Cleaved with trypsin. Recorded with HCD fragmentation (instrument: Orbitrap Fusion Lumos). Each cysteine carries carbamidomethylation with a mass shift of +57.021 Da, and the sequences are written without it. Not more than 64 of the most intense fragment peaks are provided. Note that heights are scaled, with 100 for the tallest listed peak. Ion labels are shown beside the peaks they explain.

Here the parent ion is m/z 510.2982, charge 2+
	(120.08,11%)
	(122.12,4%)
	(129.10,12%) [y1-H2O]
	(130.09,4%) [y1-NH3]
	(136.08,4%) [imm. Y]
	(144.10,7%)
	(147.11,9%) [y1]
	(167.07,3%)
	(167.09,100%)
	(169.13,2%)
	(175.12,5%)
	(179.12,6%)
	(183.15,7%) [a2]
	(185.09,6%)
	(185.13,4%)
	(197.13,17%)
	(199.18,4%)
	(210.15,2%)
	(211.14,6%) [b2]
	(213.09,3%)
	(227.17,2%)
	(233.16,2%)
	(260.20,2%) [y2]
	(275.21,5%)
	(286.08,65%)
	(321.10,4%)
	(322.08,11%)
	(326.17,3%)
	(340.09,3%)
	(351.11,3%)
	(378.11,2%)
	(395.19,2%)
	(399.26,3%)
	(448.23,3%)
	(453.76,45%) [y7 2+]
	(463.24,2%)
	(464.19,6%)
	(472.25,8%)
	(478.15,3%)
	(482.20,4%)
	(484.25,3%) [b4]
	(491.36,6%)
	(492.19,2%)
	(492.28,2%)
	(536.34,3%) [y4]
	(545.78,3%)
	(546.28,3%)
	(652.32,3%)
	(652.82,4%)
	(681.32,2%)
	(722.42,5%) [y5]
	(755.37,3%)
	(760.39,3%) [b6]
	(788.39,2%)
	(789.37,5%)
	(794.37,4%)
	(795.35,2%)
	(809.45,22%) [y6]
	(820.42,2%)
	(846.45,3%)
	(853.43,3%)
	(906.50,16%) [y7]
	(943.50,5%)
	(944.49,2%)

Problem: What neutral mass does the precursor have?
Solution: That works out to 1018.582 Da: (m/z − 1.00728) × 2.

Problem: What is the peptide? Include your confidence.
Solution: LPSWIYLK
Est. probability: 0.99

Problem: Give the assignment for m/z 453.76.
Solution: You are looking at y7 2+ at m/z 453.76, which corresponds to the last 7 residues (PSWIYLK), charge 2+.

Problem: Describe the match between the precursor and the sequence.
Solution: theoretical_mz=510.2999; error=-3.2 ppm.

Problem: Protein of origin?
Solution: Very-long-chain 3-oxoacyl-CoA reductase (HSD17B12, Q53GQ0), residues 285 to 292.

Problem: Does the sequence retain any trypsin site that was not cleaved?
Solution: Missed sites: 0.